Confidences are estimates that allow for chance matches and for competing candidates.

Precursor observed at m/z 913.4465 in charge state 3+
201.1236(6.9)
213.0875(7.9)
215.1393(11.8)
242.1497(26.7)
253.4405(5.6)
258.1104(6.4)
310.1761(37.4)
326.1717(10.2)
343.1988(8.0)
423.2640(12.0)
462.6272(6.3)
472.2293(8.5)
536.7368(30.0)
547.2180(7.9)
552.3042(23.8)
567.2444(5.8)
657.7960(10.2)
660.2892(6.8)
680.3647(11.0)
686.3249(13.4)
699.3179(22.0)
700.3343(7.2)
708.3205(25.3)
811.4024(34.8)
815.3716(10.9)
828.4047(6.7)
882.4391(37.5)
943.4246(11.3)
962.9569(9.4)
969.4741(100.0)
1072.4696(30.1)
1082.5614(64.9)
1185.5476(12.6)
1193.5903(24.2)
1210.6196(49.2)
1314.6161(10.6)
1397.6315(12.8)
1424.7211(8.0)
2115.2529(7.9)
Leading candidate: DPMKDVEQELETLQLSAMQEIYK 99%
Molecular formula: C118H192N28O42S2
Calculated monoisotopic mass: 2737.3190 Da
Matched intensity: 90%
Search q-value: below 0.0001
Observed mass: 2737.318 Da
Residues whose order the peaks leave open: D1-P2, M3-K4, D5-V6, Y22-K23
Fragment assignments:
| m/z | ion |
|---|---|
| 201.1236 | int. LS |
| 213.0875 | b2+ |
| 215.1393 | int. TL |
| 242.1497 | int. LQ |
| 258.1104 | int. EQ |
| 310.1761 | y2+ |
| 343.1988 | int. KDV |
| 423.2640 | y3+ |
| 472.2293 | b4+ |
| 536.7368 | b9++ |
| 552.3042 | y4+ |
| 657.7960 | b11++ |
| 680.3647 | y5+ |
| 686.3249 | b6+ |
| 699.3179 | b12-H2O++ |
| 700.3343 | int. PMKDVE |
| 708.3205 | b12++ |
| 811.4024 | y6+ |
| 815.3716 | b7+ |
| 882.4391 | y7+ |
| 943.4246 | b8+ |
| 969.4741 | y8+ |
| 1072.4696 | b9+ |
| 1082.5614 | y9+ |
| 1185.5476 | b10+ |
| 1193.5903 | y10-NH3+ |
| 1210.6196 | y10+ |
| 1397.6315 | b12-H2O+ |
| 1424.7211 | y12+ |

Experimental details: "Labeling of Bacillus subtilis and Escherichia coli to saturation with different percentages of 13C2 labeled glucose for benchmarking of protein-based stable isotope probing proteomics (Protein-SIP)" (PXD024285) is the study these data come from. Species in the dataset: Escherichia coli and Bacillus subtilis subsp. subtilis 6051-HGW. Sample details: strain: ATCC 6051; material: cells; medium: Bacillus minimal medium with glucose; treatment: glucose-2-13C labeling; dose: 0% 13C2 glucose (natural abundance). Peptides were produced with trypsin as the protease. The peptide ions were fragmented by HCD; the mass spectrometer was Q Exactive Plus.